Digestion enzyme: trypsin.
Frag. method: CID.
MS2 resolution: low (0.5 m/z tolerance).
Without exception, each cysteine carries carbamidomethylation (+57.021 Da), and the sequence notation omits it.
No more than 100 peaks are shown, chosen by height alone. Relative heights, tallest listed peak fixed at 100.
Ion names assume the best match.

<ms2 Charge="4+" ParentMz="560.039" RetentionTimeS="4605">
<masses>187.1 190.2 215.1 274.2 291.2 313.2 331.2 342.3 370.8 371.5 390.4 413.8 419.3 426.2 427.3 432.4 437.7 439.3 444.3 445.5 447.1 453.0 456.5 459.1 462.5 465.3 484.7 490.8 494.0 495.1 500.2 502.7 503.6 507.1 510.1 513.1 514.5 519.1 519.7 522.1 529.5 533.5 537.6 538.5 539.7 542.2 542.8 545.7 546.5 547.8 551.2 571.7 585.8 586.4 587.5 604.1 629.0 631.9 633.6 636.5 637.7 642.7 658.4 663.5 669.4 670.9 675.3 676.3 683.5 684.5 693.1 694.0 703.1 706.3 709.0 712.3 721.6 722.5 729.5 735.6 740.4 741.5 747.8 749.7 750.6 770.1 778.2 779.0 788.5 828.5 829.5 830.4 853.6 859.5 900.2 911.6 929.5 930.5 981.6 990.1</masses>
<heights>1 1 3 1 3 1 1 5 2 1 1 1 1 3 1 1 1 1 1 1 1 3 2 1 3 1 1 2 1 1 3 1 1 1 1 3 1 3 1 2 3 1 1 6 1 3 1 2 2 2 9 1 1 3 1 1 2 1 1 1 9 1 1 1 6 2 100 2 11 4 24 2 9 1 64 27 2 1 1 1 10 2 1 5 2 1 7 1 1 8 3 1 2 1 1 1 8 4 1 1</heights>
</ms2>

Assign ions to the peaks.
y4 = 586.4, y5 = 683.5, y5^2 = 342.3, y6 = 740.4, y16^3 = 637.7, y17^3 = 675.3, y18^3 = 709.0, b2 = 215.1, b12^2 = 693.1, b13^2 = 749.7, b14^2 = 778.2, y18-H2O^3 or y18-NH3^3 = 703.1, y4 iso1 = 587.5, y5 iso1 = 684.5, y6 iso1 = 741.5

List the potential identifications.
ITLTSRAFHNDQLGPFYEK (firm, 99%)

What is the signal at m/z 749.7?
It is b13^2 at m/z 749.7: the first 13 residues (ITLTSRAFHNDQL), charge 2+.

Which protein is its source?
Ornithine aminotransferase (rocD, P38021), residues 75 to 93.

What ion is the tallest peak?
The identity of the m/z 675.3 peak is y17^3: the last 17 residues (LTSRAFHNDQLGPFYEK), charge 3+.